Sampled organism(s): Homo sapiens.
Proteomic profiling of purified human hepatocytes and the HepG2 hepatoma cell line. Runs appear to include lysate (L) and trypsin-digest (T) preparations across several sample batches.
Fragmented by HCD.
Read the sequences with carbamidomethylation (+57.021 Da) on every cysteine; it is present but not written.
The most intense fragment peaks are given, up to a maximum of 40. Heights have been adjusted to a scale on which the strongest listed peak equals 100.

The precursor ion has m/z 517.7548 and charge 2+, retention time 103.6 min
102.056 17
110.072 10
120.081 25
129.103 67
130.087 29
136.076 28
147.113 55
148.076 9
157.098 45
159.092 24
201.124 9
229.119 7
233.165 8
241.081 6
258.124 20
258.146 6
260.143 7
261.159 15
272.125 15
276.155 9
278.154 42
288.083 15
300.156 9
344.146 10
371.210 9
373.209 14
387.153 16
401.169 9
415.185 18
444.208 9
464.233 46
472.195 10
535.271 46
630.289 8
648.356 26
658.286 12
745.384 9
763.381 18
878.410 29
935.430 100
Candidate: VGDDIAWMK 99%
Formula: C46H71N11O14S
Theoretical neutral mass: 1033.4903 Da
Bonds covered: 8 of 8
Observed mass: 1033.495 Da
Residues the ladder does not order: none
Matched peaks: a(2) (129.10), y(1)-NH3 (130.09), y(1) (147.11), b(2) (157.10), imm. W (159.09), DI-CO internal (201.12), DI internal (229.12), AW internal (258.12), y(2)-H2O (260.14), b(3) (272.13), y(2) (278.15), GDD internal (288.08), DIA internal (300.16), DDI internal (344.15), IAW internal (371.21), b(4) (387.15), GDDI internal (401.17), DDIA internal (415.19), y(3) (464.23), y(4) (535.27), y(5) (648.36), y(6) (763.38), y(7) (878.41), y(8) (935.43)